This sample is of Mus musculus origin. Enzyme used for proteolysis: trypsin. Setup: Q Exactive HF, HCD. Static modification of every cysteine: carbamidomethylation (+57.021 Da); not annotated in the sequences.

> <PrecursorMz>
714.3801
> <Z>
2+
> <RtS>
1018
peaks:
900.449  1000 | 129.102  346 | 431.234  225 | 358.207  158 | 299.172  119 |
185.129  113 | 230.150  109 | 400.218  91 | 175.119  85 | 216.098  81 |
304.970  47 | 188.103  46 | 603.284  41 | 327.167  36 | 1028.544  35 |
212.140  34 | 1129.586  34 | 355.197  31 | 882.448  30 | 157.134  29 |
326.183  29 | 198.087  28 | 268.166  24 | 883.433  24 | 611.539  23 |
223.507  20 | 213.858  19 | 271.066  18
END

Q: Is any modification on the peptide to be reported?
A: No, there is none to report.

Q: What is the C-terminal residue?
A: It is arginine (R).

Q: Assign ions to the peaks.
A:
157.134: a2
175.119: y1
185.129: b2
188.103: internal-NT-CO
198.087: internal-NT-H2O
212.140: internal-TK-H2O
216.098: internal-NT
230.150: internal-TK
299.172: b3
355.197: b7-NH3 2+
400.218: b4
431.234: y4
603.284: y6
882.448: y9-H2O
883.433: y9-NH3
900.449: y9
1028.544: y10
1129.586: y11

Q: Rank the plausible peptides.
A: LANTKPTVGDGQAR (confidence 99%)

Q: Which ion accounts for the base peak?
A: The peak at m/z 900.449 belongs to y9, i.e. the last 9 residues (PTVGDGQAR), charge 1+.

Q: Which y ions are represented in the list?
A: y1, y4, y6, y9, y10 and y11.

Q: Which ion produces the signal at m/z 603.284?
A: m/z 603.284 represents y6, namely the last 6 residues (GDGQAR), charge 1+.

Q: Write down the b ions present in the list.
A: b2, b3 and b4.